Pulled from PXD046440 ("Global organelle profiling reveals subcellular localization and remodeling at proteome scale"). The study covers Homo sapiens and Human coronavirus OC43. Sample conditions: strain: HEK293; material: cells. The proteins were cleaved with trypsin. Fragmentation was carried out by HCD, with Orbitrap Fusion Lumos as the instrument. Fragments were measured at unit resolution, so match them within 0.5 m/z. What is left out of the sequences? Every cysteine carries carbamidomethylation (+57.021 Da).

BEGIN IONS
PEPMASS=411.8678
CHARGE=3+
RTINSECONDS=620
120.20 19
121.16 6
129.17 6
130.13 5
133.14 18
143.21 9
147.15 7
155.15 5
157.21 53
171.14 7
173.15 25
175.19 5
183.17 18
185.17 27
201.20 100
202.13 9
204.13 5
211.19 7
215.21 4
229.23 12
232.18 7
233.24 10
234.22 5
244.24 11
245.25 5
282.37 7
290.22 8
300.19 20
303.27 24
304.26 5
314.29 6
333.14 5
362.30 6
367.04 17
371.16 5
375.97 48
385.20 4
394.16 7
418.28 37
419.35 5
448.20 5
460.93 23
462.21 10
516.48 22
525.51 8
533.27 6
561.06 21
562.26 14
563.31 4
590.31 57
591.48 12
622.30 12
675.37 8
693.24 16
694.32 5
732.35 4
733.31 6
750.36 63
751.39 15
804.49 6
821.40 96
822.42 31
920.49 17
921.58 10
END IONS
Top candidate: LAEVACGDDRK
Confidence in the match: 0.99
Modifications: only the fixed ones; Share of listed intensity explained: 57%; Cleavages seen: 10 of 10; Protein: 14-3-3 protein theta (YWHAQ, P27348); Protein positions: 129-139; Organism: Homo sapiens; Measured neutral mass: 1232.582 Da; Specificity: one end was not made by the enzyme; Stretches of unproven order: none
Ion assignments:
y1-H2O: 129.17
y1: 147.15
a2: 157.21
b2: 185.17
y2: 303.27
b3: 314.29
y6^2+: 375.97
y3: 418.28
y3 M+1: 419.35
y8^2+: 460.93
y9-H2O^2+: 516.48
y9^2+: 525.51
y4: 533.27
y10^2+: 561.06
y5: 590.31
y5 M+1: 591.48
y6-H2O: 732.35
y6-NH3: 733.31
y6: 750.36
y6 M+1: 751.39
y7: 821.40
y7 M+1: 822.42
y8: 920.49
y8 M+1: 921.58